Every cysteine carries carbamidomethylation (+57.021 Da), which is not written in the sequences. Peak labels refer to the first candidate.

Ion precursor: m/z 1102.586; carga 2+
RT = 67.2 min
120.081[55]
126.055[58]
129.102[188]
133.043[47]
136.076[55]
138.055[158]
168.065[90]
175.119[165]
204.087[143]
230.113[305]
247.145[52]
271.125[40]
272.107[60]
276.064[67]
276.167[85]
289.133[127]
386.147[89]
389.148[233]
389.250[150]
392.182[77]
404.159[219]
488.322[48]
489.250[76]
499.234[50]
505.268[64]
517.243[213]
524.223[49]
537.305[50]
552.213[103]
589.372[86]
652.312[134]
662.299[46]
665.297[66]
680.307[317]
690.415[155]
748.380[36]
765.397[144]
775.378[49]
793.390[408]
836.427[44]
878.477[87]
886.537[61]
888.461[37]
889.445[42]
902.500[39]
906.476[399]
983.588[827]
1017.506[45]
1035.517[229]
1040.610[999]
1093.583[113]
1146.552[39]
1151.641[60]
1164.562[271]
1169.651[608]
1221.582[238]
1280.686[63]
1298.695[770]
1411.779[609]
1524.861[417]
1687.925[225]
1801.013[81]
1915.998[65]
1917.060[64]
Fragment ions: {"133.04": "immonium C(cam)", "136.08": "immonium Y", "175.12": "y1", "271.13": "b2-H2O", "272.11": "b2-NH3", "276.06": "internal CD", "276.17": "y2", "289.13": "b2", "386.15": "b3-H2O", "389.15": "internal CDL", "389.25": "y3", "392.18": "internal DLY", "404.16": "b3", "488.32": "y4", "489.25": "a4", "499.23": "b4-H2O", "505.27": "internal DLYL", "517.24": "b4", "552.21": "internal CDLY", "589.37": "y5", "652.31": "a5", "662.30": "b5-H2O", "680.31": "b5", "690.42": "y6", "765.40": "a6", "775.38": "b6-H2O", "793.39": "b6", "878.48": "a7", "886.54": "y8", "888.46": "b7-H2O", "889.45": "b7-NH3", "906.48": "b7", "983.59": "y9", "1017.51": "b8-H2O", "1035.52": "b8", "1040.61": "y10", "1093.58": "precursor-H2O^2+", "1146.55": "b9-H2O", "1151.64": "y11-H2O", "1164.56": "b9", "1169.65": "y11", "1221.58": "b10", "1280.69": "y12-H2O", "1298.70": "y12", "1411.78": "y13", "1524.86": "y14", "1687.93": "y15", "1801.01": "y16"}
First choice: KCDLYLLEEGPPVTTVLTR (99%)
Modifications: only the fixed ones | Elemental formula: C98H162N24O31S | Calculated monoisotopic mass: 2203.1559 Da | Protein's organism: Homo sapiens | Order taken from the database: K1-C2, P12-V13

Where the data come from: The specimen is from Homo sapiens. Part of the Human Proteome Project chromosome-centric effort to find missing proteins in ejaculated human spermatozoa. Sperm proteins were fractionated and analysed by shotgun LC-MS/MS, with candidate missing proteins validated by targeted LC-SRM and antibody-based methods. Sample conditions: material: ejaculated spermatozoa. Digested with trypsin. The experiment used HCD for fragmentation.